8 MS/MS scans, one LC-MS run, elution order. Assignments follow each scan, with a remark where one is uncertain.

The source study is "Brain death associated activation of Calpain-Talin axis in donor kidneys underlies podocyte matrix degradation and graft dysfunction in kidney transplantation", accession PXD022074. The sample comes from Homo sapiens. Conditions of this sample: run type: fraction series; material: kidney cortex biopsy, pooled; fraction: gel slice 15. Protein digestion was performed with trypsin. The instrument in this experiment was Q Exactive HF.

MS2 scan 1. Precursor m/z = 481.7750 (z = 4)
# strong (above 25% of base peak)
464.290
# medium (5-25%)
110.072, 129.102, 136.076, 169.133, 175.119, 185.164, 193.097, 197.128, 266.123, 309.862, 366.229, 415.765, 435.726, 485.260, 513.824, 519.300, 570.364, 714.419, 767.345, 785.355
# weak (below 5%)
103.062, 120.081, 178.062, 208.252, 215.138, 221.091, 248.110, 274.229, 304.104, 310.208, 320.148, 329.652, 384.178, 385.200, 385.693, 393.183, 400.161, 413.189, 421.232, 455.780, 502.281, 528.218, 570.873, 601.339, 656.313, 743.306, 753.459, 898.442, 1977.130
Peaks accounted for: [(110.072, "imm. H"), (120.081, "imm. F"), (129.102, "y1-H2O"), (169.133, "int(VP-CO)"), (197.128, "int(VP)"), (248.110, "b3-H2O"), (266.123, "b3"), (309.862, "y8³⁺"), (320.148, "b6-NH3²⁺"), (366.229, "y6²⁺"), (384.178, "b7-H2O²⁺"), (385.200, "a4"), (393.183, "b7²⁺"), (400.161, "int(HFD)"), (413.189, "b4"), (415.765, "y7²⁺"), (455.780, "y8-NH3²⁺"), (464.290, "y8²⁺"), (513.824, "y9²⁺"), (528.218, "b5"), (570.364, "y10²⁺"), (601.339, "y5-NH3"), (656.313, "b6"), (714.419, "y6-NH3"), (767.345, "b7-H2O"), (785.355, "b7"), (898.442, "b8")]
Matches:
1. AGHFDKEIVPVLVS(fo)TRK - leaning
2. AGHFDKEIVPVLVST(fo)RK - doubtful
These differ only in where the modification sits.

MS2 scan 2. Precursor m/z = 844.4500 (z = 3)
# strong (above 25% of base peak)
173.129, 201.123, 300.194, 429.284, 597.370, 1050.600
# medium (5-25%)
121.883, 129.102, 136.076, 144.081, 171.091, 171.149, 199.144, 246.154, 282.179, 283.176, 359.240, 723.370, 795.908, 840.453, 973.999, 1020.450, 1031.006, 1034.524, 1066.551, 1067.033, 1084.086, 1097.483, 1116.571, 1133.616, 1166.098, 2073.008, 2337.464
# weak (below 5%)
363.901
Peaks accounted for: [(129.102, "y1-H2O"), (136.076, "imm. Y"), (171.149, "int(VV-CO)"), (173.129, "a2"), (199.144, "int(VV)"), (201.123, "b2"), (282.179, "b3-H2O"), (283.176, "int(PGK)"), (300.194, "b3"), (429.284, "y4"), (597.370, "y6"), (840.453, "y8"), (973.999, "y17²⁺"), (1050.600, "y10"), (1067.033, "y19²⁺"), (1116.571, "y20²⁺"), (1166.098, "y21²⁺")]
Matches:
1. SIVVAN(deam)YEESIKM(ox)PINEPAPGKK - fairly confident
Theoretical neutral mass: 2530.2989 Da

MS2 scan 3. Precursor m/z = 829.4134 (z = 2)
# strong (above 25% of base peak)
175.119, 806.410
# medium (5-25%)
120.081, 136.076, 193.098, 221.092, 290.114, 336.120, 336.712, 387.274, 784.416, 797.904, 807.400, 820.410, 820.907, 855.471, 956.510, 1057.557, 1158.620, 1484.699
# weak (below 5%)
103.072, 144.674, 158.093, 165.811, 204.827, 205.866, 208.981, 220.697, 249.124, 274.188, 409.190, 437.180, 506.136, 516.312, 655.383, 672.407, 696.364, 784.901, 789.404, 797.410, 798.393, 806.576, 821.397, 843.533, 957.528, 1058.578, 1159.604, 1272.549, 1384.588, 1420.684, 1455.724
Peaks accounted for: [(120.081, "imm. F"), (136.076, "imm. Y"), (158.093, "y1-NH3"), (175.119, "y1"), (193.098, "a2"), (221.092, "b2"), (249.124, "int(FT)"), (274.188, "y2"), (336.120, "b3"), (387.274, "y3"), (516.312, "y4"), (655.383, "y5-NH3"), (672.407, "y5"), (784.416, "y6-NH3"), (820.410, "precursor-H2O²⁺"), (820.907, "precursor-NH3²⁺"), (855.471, "y7-NH3"), (956.510, "y8-NH3"), (1057.557, "y9-NH3"), (1158.620, "y10-NH3"), (1420.684, "y12-NH3")]
Matches:
1. GYN(deam)FTTTAEREIVR - fairly confident
Theoretical neutral mass: 1656.8107 Da

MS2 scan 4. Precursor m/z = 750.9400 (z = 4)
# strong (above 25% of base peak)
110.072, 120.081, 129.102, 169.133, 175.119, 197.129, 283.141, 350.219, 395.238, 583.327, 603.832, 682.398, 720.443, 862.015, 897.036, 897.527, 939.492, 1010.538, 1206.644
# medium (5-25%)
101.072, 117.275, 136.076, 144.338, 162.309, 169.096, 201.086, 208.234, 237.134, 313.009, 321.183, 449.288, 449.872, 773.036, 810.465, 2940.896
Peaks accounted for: [(101.072, "imm. Q"), (110.072, "imm. H"), (169.096, "int(PA)"), (169.133, "int(PV-CO)"), (175.119, "y1"), (197.129, "int(PV)"), (201.086, "int(AE)"), (237.134, "int(VH)"), (283.141, "int(PAN)"), (350.219, "b3"), (449.288, "b4"), (583.327, "y5"), (603.832, "y11²⁺"), (682.398, "y6"), (720.443, "b13²⁺"), (810.465, "y7"), (897.036, "b17²⁺"), (939.492, "y8"), (1010.538, "y9"), (1206.644, "y11")]
Matches:
1. IVHVGLVQNRIPLPANAPVAEQVSALHR picked at isotope +2 - leaning
2. IVHVGLVQNRIPLPAN(deam)APVAEQVSALHR picked at isotope +1 - doubtful
Either deamidation, or the instrument picked a heavier isotope.

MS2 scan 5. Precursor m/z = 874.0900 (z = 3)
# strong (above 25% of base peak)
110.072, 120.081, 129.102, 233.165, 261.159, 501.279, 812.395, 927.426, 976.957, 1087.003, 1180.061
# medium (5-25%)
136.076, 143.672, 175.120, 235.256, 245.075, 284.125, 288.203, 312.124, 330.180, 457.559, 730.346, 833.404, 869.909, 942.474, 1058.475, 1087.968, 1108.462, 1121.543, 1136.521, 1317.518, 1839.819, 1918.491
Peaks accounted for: [(120.081, "imm. F"), (136.076, "imm. Y"), (175.120, "y1"), (233.165, "a2"), (261.159, "b2"), (330.180, "b3-H2O"), (501.279, "y5"), (730.346, "y7"), (812.395, "y14²⁺"), (869.909, "y15²⁺"), (927.426, "y16²⁺"), (976.957, "y17²⁺"), (1058.475, "y18²⁺"), (1087.003, "y19²⁺"), (1136.521, "y20²⁺"), (1180.061, "y21²⁺")]
Matches:
1. FISVGYVDDTQFVRFDNDAASPR picked at isotope +1 - confident
Theoretical neutral mass: 2618.2401 Da

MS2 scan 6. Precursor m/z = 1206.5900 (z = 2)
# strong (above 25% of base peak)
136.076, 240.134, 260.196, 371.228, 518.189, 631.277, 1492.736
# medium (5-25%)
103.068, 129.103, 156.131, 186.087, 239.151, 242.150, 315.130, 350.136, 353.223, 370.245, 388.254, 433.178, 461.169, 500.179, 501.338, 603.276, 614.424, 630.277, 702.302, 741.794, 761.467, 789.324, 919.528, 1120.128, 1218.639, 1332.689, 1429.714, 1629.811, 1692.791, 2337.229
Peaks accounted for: [(136.076, "imm. Y"), (186.087, "b2"), (242.150, "int(IQ)"), (260.196, "y2"), (315.130, "b3"), (350.136, "int(GEY)"), (370.245, "y3-H2O"), (371.228, "y3-NH3"), (388.254, "y3"), (461.169, "b4-NH3"), (501.338, "y4"), (518.189, "b5-NH3"), (614.424, "y5"), (631.277, "b6-NH3"), (702.302, "b7-NH3"), (761.467, "y6"), (919.528, "y8"), (1218.639, "y13"), (1332.689, "y14"), (1492.736, "y15")]
Matches:
1. QGEYGLASIC(cam)NGGGGASAM(ox)LIQKL picked at isotope +1 - fairly confident
Theoretical neutral mass: 2410.1621 Da

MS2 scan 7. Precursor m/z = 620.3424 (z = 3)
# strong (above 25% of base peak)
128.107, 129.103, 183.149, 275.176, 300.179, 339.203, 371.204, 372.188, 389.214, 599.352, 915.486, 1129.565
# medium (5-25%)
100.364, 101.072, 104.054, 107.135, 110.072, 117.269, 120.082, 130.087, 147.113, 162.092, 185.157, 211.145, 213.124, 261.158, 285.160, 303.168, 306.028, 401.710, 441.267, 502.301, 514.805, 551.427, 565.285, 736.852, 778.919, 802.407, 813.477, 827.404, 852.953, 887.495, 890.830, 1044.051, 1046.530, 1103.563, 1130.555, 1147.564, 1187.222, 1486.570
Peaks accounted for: [(101.072, "imm. Q"), (104.054, "imm. M"), (120.082, "imm. F"), (128.107, "a1"), (129.103, "y1-H2O"), (130.087, "y1-NH3"), (147.113, "y1"), (183.149, "int(LP-CO)"), (211.145, "int(LP)"), (261.158, "y2"), (275.176, "a2"), (285.160, "b2-H2O"), (300.179, "y5²⁺"), (303.168, "b2"), (339.203, "int(PIQ)"), (371.204, "y3-H2O"), (372.188, "y3-NH3"), (389.214, "y3"), (401.710, "b6²⁺"), (502.301, "y4"), (565.285, "b9-H2O²⁺"), (599.352, "y5"), (778.919, "y13²⁺"), (802.407, "b6"), (813.477, "y7"), (887.495, "a7"), (915.486, "b7"), (1046.530, "b8"), (1129.565, "b9-H2O"), (1130.555, "b9-NH3"), (1147.564, "b9")]
Matches:
1. (ac)-LFLDRDLMTLPIQNK - leaning

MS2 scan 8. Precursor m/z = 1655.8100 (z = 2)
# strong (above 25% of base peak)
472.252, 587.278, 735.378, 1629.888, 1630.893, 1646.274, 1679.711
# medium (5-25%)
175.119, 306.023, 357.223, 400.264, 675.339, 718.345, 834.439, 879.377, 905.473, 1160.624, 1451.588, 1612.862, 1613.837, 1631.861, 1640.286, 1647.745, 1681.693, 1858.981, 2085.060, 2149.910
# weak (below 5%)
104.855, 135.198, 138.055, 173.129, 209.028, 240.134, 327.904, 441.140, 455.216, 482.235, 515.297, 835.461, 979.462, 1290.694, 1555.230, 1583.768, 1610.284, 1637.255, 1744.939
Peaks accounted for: [(173.129, "a2"), (175.119, "y1"), (357.223, "b3"), (472.252, "b4"), (482.235, "y4"), (587.278, "b5"), (718.345, "y7-NH3"), (735.378, "y7"), (834.439, "y8"), (879.377, "b7"), (905.473, "y9"), (1160.624, "y12"), (1451.588, "b12"), (1612.862, "y16-NH3"), (1629.888, "y16"), (1630.893, "y16 M+1"), (1646.274, "precursor-NH3²⁺"), (1679.711, "b14"), (1744.939, "y17")]
Matches:
1. SLRDDYEVSC(cam)PELDQLVEAALAVPGVYGSR picked at isotope +2 - leaning
2. SLRDDYEVSC(cam)PELDQ(deam)LVEAALAVPGVYGSR picked at isotope +1 - doubtful
Either deamidation, or the instrument picked a heavier isotope.